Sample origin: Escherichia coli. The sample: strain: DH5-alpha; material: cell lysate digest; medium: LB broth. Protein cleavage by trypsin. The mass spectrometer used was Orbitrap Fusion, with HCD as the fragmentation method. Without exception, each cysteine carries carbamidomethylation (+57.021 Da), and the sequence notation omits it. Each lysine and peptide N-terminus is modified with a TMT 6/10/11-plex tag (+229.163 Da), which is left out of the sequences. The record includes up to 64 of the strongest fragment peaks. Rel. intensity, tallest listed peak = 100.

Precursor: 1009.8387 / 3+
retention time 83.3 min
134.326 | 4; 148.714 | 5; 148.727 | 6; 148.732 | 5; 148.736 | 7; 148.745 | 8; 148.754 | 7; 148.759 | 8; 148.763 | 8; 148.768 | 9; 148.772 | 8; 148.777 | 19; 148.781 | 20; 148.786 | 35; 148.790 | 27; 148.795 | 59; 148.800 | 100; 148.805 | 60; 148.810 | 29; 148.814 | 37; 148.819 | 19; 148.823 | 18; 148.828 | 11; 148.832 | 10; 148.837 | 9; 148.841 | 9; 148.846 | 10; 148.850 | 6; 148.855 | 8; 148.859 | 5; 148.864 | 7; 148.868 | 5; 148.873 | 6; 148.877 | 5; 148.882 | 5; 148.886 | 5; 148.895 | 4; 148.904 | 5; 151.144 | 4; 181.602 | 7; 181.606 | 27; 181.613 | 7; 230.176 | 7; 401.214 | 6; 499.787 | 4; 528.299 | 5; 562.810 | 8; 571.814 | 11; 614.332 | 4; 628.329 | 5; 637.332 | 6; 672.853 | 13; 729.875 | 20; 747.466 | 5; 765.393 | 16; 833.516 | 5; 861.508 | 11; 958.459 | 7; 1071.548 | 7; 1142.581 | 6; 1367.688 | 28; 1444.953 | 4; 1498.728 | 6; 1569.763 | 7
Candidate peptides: {"LLGSFNHGSMANAMPQALGAQATEPER": "confident"}
Modified residues: only the fixed ones | Molecular formula: C126[13C]4H208N37[15N]O41S2 | Calculated mass: 3026.4905 Da | Share of listed intensity explained: 21% | Bond coverage: 14 of 26 | From protein: Pyruvate dehydrogenase [ubiquinone] (poxB, P07003) | Order taken from the database: L1-F5, P15-Q16, G19-E24, P25-R27
Interpreted peaks:
134.326 | 4 "none"; 148.714 | 5 "none"; 148.727 | 6 "none"; 148.732 | 5 "none"; 148.736 | 7 "none"; 148.745 | 8 "none"; 148.754 | 7 "none"; 148.759 | 8 "none"; 148.763 | 8 "none"; 148.768 | 9 "none"; 148.772 | 8 "none"; 148.777 | 19 "none"; 148.781 | 20 "none"; 148.786 | 35 "none"; 148.790 | 27 "none"; 148.795 | 59 "none"; 148.800 | 100 "none"; 148.805 | 60 "none"; 148.810 | 29 "none"; 148.814 | 37 "none"; 148.819 | 19 "none"; 148.823 | 18 "none"; 148.828 | 11 "none"; 148.832 | 10 "none"; 148.837 | 9 "none"; 148.841 | 9 "none"; 148.846 | 10 "none"; 148.850 | 6 "none"; 148.855 | 8 "none"; 148.859 | 5 "none"; 148.864 | 7 "none"; 148.868 | 5 "none"; 148.873 | 6 "none"; 148.877 | 5 "none"; 148.882 | 5 "none"; 148.886 | 5 "none"; 148.895 | 4 "none"; 148.904 | 5 "none"; 151.144 | 4 "none"; 181.602 | 7 "none"; 181.606 | 27 "none"; 181.613 | 7 "none"; 230.176 | 7 "none"; 401.214 | 6 "y3"; 499.787 | 4 "b7²⁺"; 528.299 | 5 "b8²⁺"; 562.810 | 8 "b9-H2O²⁺"; 571.814 | 11 "b9²⁺"; 614.332 | 4 "none"; 628.329 | 5 "b10-H2O²⁺"; 637.332 | 6 "b10²⁺"; 672.853 | 13 "b11²⁺"; 729.875 | 20 "b12²⁺"; 747.466 | 5 "b5"; 765.393 | 16 "b13²⁺"; 833.516 | 5 "a6"; 861.508 | 11 "b6"; 958.459 | 7 "y9"; 1071.548 | 7 "y10"; 1142.581 | 6 "y11"; 1367.688 | 28 "y13"; 1444.953 | 4 "none"; 1498.728 | 6 "y14"; 1569.763 | 7 "y15"